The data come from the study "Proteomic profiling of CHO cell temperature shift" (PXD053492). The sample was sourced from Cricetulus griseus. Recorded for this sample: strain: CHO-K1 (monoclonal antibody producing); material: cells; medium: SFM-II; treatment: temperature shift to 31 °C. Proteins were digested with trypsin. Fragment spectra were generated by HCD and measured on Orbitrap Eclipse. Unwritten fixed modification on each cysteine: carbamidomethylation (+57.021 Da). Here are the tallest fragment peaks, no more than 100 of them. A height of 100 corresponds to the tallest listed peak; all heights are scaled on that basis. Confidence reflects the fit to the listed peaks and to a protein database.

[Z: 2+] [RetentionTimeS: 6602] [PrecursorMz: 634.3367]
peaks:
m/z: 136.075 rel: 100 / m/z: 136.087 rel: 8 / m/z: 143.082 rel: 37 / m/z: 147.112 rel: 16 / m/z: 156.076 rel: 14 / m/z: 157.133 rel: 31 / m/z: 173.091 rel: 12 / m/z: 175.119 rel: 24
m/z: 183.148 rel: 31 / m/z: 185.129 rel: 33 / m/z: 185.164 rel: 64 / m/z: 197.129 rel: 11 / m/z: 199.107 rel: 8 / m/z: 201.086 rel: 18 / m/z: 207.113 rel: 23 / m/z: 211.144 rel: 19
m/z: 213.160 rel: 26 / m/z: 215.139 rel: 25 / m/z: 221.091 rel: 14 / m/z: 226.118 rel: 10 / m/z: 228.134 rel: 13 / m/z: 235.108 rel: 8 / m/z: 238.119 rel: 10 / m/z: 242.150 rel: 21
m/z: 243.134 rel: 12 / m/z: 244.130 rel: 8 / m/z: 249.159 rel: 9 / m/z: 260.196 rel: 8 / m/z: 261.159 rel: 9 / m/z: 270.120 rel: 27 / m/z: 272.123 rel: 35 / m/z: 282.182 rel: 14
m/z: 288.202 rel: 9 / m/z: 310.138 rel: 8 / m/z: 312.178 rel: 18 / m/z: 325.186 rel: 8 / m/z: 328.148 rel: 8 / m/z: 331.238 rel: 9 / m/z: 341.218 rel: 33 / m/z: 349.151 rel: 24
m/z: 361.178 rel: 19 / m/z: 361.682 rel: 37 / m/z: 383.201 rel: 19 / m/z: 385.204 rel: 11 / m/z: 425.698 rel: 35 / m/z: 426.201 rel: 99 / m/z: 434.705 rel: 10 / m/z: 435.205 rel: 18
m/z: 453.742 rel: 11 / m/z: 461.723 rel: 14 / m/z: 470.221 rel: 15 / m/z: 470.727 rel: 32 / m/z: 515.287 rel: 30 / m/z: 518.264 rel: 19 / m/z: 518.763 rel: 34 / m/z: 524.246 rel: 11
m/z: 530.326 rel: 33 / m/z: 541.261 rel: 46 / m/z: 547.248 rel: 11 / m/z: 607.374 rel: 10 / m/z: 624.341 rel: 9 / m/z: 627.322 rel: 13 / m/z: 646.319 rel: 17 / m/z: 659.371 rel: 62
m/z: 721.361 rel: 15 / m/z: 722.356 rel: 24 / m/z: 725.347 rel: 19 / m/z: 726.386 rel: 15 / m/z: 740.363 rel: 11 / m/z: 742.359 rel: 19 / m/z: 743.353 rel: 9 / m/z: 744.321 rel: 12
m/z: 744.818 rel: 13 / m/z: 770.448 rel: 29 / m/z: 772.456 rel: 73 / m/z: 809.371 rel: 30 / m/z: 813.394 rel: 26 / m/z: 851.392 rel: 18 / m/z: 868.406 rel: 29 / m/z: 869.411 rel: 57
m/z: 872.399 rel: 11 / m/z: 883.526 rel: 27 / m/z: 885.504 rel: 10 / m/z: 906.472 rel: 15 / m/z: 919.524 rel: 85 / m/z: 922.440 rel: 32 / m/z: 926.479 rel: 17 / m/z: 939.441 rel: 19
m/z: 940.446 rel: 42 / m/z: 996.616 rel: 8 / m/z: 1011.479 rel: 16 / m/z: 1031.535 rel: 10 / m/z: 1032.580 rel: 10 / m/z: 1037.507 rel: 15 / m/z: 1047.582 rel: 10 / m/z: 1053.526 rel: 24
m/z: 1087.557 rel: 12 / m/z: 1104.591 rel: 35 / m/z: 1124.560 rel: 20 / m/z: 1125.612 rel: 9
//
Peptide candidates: {"YGQFLEELLR": "confident"}
Mods: none
Molecular formula: C59H90N14O17
Theoretical neutral mass: 1266.6608 Da
Precursor error: -1.6 ppm
Share of listed intensity explained: 21%
Backbone bonds with an ion: 7 of 9
Precursor neutral mass: 1266.659 Da
Residues the ladder does not order: Y1-G2, E7-L8
Ion assignments: 136.075 (Y immonium) | 175.119 (y1) | 221.091 (b2) | 288.202 (y2) | 349.151 (b3) | 515.287 (y8-H2O(2+)) | 518.264 (int(QFLE)) | 530.326 (y4) | 659.371 (y5) | 772.456 (y6) | 919.524 (y7) | 1047.582 (y8)